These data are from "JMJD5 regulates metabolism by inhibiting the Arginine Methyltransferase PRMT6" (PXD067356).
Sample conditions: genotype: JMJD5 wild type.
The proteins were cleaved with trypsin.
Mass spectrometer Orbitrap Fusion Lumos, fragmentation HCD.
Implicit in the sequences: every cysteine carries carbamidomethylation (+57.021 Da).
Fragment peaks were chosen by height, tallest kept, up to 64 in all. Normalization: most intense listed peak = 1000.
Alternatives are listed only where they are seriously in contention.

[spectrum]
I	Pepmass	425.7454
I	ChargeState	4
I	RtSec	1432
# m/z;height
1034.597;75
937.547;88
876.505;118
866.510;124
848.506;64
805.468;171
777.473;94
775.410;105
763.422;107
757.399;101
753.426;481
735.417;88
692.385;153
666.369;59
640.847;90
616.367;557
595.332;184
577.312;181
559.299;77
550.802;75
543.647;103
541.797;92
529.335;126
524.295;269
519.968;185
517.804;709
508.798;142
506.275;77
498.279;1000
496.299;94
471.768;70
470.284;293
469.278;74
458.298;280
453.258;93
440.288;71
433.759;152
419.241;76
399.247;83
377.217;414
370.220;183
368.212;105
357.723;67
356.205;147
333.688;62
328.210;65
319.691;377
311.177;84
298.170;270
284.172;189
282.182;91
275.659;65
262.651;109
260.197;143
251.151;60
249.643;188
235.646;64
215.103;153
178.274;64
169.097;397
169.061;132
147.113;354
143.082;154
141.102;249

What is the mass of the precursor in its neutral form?
1698.952 Da, found by subtracting 1.00728 from the m/z and multiplying the difference by 4.

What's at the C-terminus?
K = lysine.

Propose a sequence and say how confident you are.
AAARQPAPAIHSAPTIK [0.99]

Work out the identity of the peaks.
141.102 = internal-PA-CO, 143.082 = b2, 147.113 = y1, 169.097 = internal-PA, 249.643 = b5^2, 251.151 = internal-IH, 260.197 = y2, 282.182 = internal-PAI, 298.170 = b6^2, 333.688 = b7^2, 356.205 = internal-ARQ, 368.212 = y7-H2O^2, 370.220 = b4, 377.217 = y7^2, 419.241 = internal-PAIH, 433.759 = y8^2, 440.288 = y4-H2O, 453.258 = internal-ARQP, 458.298 = y4, 469.278 = y9^2, 470.284 = a5, 498.279 = b5, 506.275 = internal-PAIHS, 508.798 = y10-H2O^2, 517.804 = y10^2, 519.968 = y15^3, 529.335 = y5, 543.647 = y16^3, 577.312 = internal-PAIHSA, 595.332 = b6, 616.367 = y6, 666.369 = b7, 735.417 = y7-H2O, 753.426 = y7, 763.422 = b8, 848.506 = y8-H2O, 866.510 = y8, 937.547 = y9, 1034.597 = y10

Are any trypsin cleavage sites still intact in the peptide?
missed=1; after R4.